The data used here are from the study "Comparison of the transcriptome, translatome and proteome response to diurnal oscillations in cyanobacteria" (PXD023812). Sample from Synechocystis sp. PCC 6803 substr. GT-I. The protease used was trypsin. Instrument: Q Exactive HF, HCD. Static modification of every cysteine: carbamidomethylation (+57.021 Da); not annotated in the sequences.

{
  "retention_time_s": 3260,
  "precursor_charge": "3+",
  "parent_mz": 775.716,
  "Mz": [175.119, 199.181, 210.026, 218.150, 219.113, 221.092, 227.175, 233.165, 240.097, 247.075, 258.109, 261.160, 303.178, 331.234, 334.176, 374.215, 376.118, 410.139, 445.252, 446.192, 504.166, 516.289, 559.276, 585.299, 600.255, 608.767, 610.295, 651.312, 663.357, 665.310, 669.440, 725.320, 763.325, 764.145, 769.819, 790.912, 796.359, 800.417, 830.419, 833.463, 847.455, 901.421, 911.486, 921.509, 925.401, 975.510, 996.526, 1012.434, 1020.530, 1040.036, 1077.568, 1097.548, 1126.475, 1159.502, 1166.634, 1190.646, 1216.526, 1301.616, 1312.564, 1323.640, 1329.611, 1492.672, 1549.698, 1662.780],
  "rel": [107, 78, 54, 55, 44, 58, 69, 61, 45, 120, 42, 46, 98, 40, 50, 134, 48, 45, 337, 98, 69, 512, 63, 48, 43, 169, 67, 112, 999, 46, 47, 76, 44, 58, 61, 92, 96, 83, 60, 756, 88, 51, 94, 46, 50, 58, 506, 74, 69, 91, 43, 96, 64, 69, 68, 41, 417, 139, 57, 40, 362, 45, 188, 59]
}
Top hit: MDEQQLREEGIYGIFAAAGAR (99%)
Mods: none; Molecular formula: C100H157N29O33S; Monoisotopic mass: 2324.1219 Da; Share of listed intensity explained: 77%; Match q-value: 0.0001; Measured neutral mass: 2324.126 Da; Stretches of unproven order: G19-A20
Peak annotations:
175.119 → y1
219.113 → int(FA)
221.092 → int(YG)
233.165 → int(IF-CO)
240.097 → int(EQ-H2O)
247.075 → b2
258.109 → int(EQ)
261.160 → int(IF)
303.178 → y3
334.176 → int(GIY)
374.215 → y4
376.118 → b3
445.252 → y5
516.289 → y6
600.255 → b10-NH3^2
608.767 → b10^2
663.357 → y7
665.310 → b11^2
790.912 → y15^2
833.463 → y9
847.455 → y16^2
901.421 → b7
911.486 → y17^2
975.510 → y18^2
996.526 → y10
1040.036 → y19^2
1097.548 → y20^2
1159.502 → b9
1166.634 → y12
1216.526 → b10
1301.616 → a11
1329.611 → b11
1492.672 → b12
1549.698 → b13
1662.780 → b14
Probable co-eluting peptide: VGEAGADYMAATADTMTEWNSEADNSAYR [z=4] - y5 610.295, y6 725.320, b8 763.325, y7 796.359, y8 925.401, y9 1012.434, y10 1126.475, y11 1312.564